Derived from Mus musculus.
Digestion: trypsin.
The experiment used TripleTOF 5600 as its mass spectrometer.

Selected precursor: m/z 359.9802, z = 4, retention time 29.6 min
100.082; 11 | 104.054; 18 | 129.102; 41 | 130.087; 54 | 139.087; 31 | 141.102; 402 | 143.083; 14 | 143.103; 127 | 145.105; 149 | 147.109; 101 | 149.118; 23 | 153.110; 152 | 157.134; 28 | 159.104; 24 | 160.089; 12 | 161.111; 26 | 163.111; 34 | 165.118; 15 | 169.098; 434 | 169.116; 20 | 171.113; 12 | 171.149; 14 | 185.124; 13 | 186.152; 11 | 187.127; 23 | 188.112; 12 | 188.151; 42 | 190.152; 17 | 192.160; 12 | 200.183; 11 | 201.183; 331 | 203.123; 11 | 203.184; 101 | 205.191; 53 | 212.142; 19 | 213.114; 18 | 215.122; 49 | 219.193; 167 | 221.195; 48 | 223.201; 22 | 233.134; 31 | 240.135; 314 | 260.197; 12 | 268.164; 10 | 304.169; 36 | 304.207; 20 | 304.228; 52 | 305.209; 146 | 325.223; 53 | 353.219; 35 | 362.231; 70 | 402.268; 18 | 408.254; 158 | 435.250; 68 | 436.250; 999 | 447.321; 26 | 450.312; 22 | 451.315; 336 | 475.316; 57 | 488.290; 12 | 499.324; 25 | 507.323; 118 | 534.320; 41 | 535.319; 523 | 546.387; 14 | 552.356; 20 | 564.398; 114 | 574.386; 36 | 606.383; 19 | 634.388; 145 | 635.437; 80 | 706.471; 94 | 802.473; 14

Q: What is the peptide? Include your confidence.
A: [iTRAQ8plex]-MVVPAALK[iTRAQ8plex]
Estimated confidence: 99%
Other possibilities: none

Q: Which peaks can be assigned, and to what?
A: 104.05 [immonium M], 141.10 [int(PA-CO)], 169.10 [int(PA)], 268.16 [int(VPA)], 305.21 [cleaved tag], 353.22 [int(PAAL)], 402.27 [y5++], 408.25 [a1+], 436.25 [b1+], 451.32 [y1+], 507.32 [a2+], 535.32 [b2+], 546.39 [y2-H2O+], 564.40 [y2+], 634.39 [b3+], 635.44 [y3+], 706.47 [y4+], 802.47 [b5+]

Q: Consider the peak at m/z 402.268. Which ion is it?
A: At m/z 402.268 the ion is y5++, which denotes the last 5 residues (PAALK), charge 2+.

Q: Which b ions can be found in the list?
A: b1, b2, b3 and b5.